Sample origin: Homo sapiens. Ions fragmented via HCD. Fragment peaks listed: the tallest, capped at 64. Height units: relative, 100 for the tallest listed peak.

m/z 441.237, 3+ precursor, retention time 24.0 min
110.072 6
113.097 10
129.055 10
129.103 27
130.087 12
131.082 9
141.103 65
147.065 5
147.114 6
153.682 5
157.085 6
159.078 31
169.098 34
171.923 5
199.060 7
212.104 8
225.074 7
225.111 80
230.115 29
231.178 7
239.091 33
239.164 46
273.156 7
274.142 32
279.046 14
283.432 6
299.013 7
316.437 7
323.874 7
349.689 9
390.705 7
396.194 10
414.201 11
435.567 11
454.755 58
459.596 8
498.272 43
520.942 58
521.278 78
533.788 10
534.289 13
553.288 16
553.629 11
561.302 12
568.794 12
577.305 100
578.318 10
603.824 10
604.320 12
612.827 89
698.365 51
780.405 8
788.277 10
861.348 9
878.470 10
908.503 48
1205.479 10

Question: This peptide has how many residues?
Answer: A total of 12 residues.

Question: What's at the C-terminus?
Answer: It is lysine (K).

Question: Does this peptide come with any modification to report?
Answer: Nope.

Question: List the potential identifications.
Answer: PASASPLHREEK
Match confidence: 0.99

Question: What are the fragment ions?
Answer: H immonium = 110.072, y1-H2O = 129.103, y1-NH3 = 130.087, int(AS-CO) = 131.082, a2 = 141.103, y1 = 147.114, int(AS) = 159.078, b2 = 169.098, int(ASA-H2O) = 212.104, int(ASA) = 230.115, y5^2+ = 349.689, b5-H2O = 396.194, b5 = 414.201, precursor-NH3^3+ = 435.567, y7^2+ = 454.755, y8^2+ = 498.272, y9^2+ = 533.788, y9^2+ 13C = 534.289, y4 = 561.302, y10-NH3^2+ = 568.794, y10^2+ = 577.305, y11-H2O^2+ = 603.824, y11-NH3^2+ = 604.320, y11^2+ = 612.827, y5 = 698.365, y7 = 908.503

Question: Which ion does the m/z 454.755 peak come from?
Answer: m/z 454.755 is y7^2+: the last 7 residues (PLHREEK), charge 2+.

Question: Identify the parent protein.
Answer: Down syndrome critical region protein 4 (DSCR4, P56555), residues 35 to 46.